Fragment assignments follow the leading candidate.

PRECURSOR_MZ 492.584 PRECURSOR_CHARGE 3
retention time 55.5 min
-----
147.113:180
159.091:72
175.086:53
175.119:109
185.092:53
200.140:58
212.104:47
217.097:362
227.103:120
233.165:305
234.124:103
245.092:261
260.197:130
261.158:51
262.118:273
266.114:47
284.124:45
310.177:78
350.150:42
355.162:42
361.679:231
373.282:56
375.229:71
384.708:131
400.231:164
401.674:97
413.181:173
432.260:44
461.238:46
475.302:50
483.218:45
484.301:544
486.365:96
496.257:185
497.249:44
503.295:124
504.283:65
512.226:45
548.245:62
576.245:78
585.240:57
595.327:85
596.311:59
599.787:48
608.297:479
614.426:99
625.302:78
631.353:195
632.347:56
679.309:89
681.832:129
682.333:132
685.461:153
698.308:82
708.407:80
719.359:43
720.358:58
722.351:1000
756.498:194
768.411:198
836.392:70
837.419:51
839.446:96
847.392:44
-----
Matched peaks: 175.119 y1 | 233.165 a2 | 261.158 b2 | 384.708 y7(2+) | 432.260 y4 | 503.295 y5 | 599.787 y12-17(2+) | 608.297 y12(2+) | 631.353 y6 | 681.832 y13(2+) | 682.333 y13(2+) iso1 | 768.411 y7 | 839.446 y8
Interpretation: LFGGDFAHQASVAR (confidence 0.99)
Molecular formula: C66H98N20O19; Calculated mass: 1474.7317 Da; Share of listed intensity explained: 24%; Bonds covered: 8 of 13; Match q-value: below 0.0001; From protein: Tripeptidyl-peptidase 1 (TPP1, Q0V8B6); Taxon: Bos taurus; Neutral mass: 1474.730 Da
Likely co-fragmented peptide: FNPEWYK/2 at m/z 492.23, with 147.113 y1 | 262.118 b2 | 310.177 y2 | 496.257 y3 | 625.302 y4 | 722.351 y5 | 836.392 y6

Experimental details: The sample was sourced from Bos taurus. The peptides come from proteins digested with trypsin. The instrument in this experiment was Q Exactive; ions were fragmented by HCD.